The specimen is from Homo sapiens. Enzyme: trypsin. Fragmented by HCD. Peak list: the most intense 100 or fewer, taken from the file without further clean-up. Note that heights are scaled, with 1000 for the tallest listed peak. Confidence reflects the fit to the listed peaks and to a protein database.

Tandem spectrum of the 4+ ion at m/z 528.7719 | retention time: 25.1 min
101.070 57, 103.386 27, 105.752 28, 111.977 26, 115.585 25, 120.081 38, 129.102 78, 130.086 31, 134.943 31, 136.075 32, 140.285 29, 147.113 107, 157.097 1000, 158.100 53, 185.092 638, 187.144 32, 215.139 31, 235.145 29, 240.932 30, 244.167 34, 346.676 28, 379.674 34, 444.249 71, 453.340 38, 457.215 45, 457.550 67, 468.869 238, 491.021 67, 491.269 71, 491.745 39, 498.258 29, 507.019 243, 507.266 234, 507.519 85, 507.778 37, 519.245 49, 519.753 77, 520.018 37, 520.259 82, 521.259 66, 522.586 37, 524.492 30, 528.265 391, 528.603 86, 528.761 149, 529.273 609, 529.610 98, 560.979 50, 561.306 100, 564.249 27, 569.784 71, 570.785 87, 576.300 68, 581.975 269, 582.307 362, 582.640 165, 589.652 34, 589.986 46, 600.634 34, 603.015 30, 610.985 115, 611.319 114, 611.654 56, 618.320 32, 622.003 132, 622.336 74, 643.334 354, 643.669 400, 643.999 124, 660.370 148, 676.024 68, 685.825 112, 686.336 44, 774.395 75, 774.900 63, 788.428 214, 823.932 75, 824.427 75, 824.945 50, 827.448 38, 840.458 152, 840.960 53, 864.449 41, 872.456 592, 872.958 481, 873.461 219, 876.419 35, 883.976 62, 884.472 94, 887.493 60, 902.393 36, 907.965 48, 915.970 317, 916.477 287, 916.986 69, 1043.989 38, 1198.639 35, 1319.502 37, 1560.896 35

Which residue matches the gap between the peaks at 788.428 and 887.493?
Subtraction gives 99.065, which matches the residue mass of valine (V) (99.068).

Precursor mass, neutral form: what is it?
It comes to 2111.058 Da, via (m/z − 1.00728) × 4.

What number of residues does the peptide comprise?
Residues: 18.

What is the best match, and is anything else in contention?
SPPSPVEREM[+15.9949]VVQVEREK
Conf.: firm, 99%
Lower-ranked matches: nothing close

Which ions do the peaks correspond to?
imm. Q (101.07) | y_1-H2O (129.10) | y_1-NH3 (130.09) | y_1 (147.11) | a_2 (157.10) | a_2 isotope (158.10) | b_2 (185.09) | y_7++ (444.25) | y_17++++ (507.02) | y_17++++ isotope (507.27) | y_17++++ 2nd isotope (507.52) | y_4 (561.31) | y_14+++ (581.98) | y_14+++ isotope (582.31) | y_14+++ 2nd isotope (582.64) | y_15+++ (610.99) | int PVERE (611.32) | y_16+++ (643.33) | y_16+++ isotope (643.67) | y_16+++ 2nd isotope (644.00) | y_5 (660.37) | y_12++ (774.40) | y_12++ isotope (774.90) | y_6 (788.43) | y_13++ (823.93) | y_13++ isotope (824.43) | y_14-CH4SO++ (840.46) | y_14-CH4SO++ isotope (840.96) | y_14++ (872.46) | y_14++ isotope (872.96) | y_14++ 2nd isotope (873.46) | y_15-CH4SO++ (883.98) | y_15-CH4SO++ isotope (884.47) | y_7 (887.49) | y_15++ (915.97) | y_15++ isotope (916.48) | y_15++ 2nd isotope (916.99) | y_10-CH4SO (1198.64)